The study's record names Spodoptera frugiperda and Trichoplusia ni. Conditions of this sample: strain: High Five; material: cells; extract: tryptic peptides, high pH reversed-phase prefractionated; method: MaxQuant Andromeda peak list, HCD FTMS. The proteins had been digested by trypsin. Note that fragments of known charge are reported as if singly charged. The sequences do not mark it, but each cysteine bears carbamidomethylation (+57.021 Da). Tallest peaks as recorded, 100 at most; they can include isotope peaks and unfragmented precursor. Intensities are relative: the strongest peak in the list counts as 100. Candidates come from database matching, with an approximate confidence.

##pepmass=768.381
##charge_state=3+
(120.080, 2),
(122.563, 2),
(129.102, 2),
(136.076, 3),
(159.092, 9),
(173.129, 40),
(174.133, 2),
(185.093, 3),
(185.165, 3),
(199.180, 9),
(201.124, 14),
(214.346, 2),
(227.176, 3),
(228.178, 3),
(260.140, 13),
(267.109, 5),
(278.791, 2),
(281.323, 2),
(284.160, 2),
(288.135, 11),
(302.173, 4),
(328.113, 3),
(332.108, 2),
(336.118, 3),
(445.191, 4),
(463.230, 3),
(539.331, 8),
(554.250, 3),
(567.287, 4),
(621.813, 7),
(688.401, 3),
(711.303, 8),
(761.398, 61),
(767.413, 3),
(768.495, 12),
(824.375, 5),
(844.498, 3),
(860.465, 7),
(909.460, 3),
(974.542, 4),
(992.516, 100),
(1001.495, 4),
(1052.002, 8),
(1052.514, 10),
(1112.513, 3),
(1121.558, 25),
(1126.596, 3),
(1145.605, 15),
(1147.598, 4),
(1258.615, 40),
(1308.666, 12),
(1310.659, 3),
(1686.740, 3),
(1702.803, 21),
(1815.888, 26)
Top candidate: TVTWLSDEIHEPQSLSASFR
Confidence in the match: 0.90
Competing matches: -
Modified residues: none
Formula: C102H155N27O34
Theoretical neutral mass: 2302.1230 Da
Explained intensity: 61%
Precursor neutral mass: 2302.121 Da
Order not shown by the fragments: T1-V2, S6-I9, P12-L15, S16-R20
Explained peaks:
120.080	immonium F
159.092	immonium W
173.129	a2
174.133	a2 iso1
201.124	b2
260.140	internal TW-CO
267.109	internal HE
284.160	b3-H2O
288.135	internal TW
302.173	b3
332.108	internal SDE
445.191	internal LSDE
463.230	y4-NH3
567.287	y5
992.516	y9
1001.495	y17^2
1052.002	y18^2
1121.558	y10
1258.615	y11
1702.803	y15
1815.888	y16